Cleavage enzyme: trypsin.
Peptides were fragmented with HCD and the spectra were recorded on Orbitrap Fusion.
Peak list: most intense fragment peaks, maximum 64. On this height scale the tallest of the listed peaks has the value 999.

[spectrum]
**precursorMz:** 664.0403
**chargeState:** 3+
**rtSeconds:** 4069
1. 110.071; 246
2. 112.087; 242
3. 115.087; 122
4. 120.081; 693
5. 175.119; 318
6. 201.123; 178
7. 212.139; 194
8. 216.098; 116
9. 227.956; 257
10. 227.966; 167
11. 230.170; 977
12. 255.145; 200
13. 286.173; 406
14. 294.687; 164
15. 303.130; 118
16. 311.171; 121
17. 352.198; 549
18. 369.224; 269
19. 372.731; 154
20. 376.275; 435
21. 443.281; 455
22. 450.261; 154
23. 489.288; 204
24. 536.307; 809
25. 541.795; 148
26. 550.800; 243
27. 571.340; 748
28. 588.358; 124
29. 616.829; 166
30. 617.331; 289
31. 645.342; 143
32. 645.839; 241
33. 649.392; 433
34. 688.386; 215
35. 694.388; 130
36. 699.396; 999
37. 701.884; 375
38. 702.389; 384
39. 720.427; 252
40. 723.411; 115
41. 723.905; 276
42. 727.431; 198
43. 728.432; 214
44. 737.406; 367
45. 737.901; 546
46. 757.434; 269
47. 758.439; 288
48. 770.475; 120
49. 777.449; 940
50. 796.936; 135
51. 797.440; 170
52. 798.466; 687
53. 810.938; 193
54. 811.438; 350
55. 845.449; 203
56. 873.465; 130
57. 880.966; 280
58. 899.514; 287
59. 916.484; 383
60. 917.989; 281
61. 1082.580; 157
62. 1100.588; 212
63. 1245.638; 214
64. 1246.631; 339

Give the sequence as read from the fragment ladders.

From precursor m/z 664.0403 and charge 3+, the neutral mass comes to 1989.099 Da.

y series, C-terminal end first, starting from the mass of water plus a proton (19.018):
y1 376.275: +357.257 = K(+229.16)
y2 536.307: +160.032 = C(+57.02)
y3 649.392: +113.085 = L/I
y4 720.427: +71.035 = A
y5 777.449: +57.022 = G
MH+ - last y ion: 1212.66 = a gap (residues unknown)

b series, read from the N-terminus, starting from a proton (1.007):
b2 443.281: +442.274 = a gap consistent with G + R, or N + V, after taking off the terminal +229.16
b3 571.340: +128.059 = Q
b4 699.396: +128.056 = Q
b5 798.466: +99.070 = V
b6 899.514: +101.048 = T
b8 1100.588: +201.074 = a gap consistent with N + S

Given the precursor mass, the b ion at 1100.588 and the y ion at 777.449 break bonds that are 113.08 apart: L/I

From these steps alone: <442.274>QQVT<201.074>LGALC(cam)K(tmt). Leu and Ile weigh the same, so both are written L.

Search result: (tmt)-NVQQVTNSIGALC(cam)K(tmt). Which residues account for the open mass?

442.274 = (tmt)-NV (calculated 442.274)
201.074 = NS (calculated 201.075)
The whole peptide comes to 1989.108 Da, against 1989.099 measured.

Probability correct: 99%
Peaks accounted for:
  376.275 y(1)
  536.307 y(2)
  649.392 y(3)
  720.427 y(4)
  777.449 y(5)
  489.288 y(7)++
  443.281 b(2)
  571.340 b(3)
  699.396 b(4)
  798.466 b(5)
  899.514 b(6)
  1100.588 b(8)
  701.884 y(11)-NH3++
  1082.580 b(8)-H2O
  770.475 a(5)
  303.130 int(TNS)
  230.170 intact tag
  702.389 y(11)-NH3++ isotope